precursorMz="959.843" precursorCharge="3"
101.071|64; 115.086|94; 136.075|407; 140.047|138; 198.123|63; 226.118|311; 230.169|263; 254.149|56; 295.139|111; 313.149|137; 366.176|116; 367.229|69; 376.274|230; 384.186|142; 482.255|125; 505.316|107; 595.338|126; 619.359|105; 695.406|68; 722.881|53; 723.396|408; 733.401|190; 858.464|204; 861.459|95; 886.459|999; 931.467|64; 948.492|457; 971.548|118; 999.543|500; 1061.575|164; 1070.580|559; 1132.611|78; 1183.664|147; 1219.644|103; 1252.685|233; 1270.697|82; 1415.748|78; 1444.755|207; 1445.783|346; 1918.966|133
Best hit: [TMT6plex]-HDLQYLAISYPQSAISQNNEK[TMT6plex], confident, 99%
Modifications: a TMT 6/10/11-plex tag on the N-terminus and a TMT 6/10/11-plex tag on K21 | Molecular formula: C122[13C]8H203N31[15N]2O40 | Monoisotopic mass: 2876.5074 Da | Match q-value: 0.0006 | Species: Nematostella vectensis | Measured neutral mass: 2876.507 Da | Residues the ladder does not order: P11-Q12
Peak assignments: y1 = 376.274, y2 = 505.316, y3 = 619.359, y4 = 733.401, y5 = 861.459, y6 = 948.492, y7 = 1061.575, y8 = 1132.611, y9 = 1219.644, y11 = 1444.755, y11^2 = 722.881, b1 = 367.229, b2 = 482.255, b3 = 595.338, b4 = 723.396, b5 = 886.459, b6 = 999.543, b7 = 1070.580, b8 = 1183.664, b9 = 1270.697, y6-17 = 931.467, b9-18 = 1252.685, b10-18 = 1415.748, a4 = 695.406, a5 = 858.464, a6 = 971.548, internal-PQ-28 = 198.123, internal-PQ = 226.118, internal-PQS-18 = 295.139, internal-PQS = 313.149, internal-PQSA = 384.186, immonium Q = 101.071, immonium Y = 136.075, cleaved tag = 230.169

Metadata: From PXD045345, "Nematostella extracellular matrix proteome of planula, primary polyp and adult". Source species: Nematostella vectensis. Protein cleavage by trypsin. MS/MS acquired on Q Exactive.